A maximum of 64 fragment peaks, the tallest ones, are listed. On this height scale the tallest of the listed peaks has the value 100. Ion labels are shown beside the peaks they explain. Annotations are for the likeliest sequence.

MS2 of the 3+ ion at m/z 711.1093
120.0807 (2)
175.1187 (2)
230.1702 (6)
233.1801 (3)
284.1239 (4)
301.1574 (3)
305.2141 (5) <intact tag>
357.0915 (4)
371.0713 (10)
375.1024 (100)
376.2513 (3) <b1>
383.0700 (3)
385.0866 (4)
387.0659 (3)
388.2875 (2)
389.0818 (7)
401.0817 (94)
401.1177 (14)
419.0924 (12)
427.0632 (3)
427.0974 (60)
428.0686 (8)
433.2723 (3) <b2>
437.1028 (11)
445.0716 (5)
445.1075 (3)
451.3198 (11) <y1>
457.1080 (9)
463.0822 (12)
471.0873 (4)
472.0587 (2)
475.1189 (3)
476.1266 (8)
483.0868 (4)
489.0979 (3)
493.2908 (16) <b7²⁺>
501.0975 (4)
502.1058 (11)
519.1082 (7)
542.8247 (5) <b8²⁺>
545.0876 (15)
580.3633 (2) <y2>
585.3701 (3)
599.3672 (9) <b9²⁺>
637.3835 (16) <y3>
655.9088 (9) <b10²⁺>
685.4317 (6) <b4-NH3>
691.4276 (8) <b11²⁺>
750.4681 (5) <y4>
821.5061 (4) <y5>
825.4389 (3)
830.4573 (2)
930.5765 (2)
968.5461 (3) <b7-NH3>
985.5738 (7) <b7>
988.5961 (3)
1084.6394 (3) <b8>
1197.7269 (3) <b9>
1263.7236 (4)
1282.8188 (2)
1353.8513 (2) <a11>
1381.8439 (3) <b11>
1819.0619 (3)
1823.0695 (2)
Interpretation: [TMTpro]-AGLRPADVILAIGEK[TMTpro], very high
Elemental formula: C84[13C]14H169N21[15N]4O26; Calculated mass: 2130.3022 Da; Error: +1.8 ppm; Share of listed intensity explained: 21%; Backbone bonds with an ion: 10 of 14; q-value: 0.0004; Source protein: Serine protease HTRA2, mitochondrial (Htra2, F7FLZ6); Protein positions: 405-419; Organism: Rattus norvegicus; Observed mass: 2130.306 Da; Order not fixed by the main ion series: L3-D7

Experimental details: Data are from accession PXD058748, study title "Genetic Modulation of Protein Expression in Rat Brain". Origin (species): Rattus norvegicus. Sample details: material: whole brain. enzyme=trypsin. These are HCD spectra acquired on Orbitrap Fusion.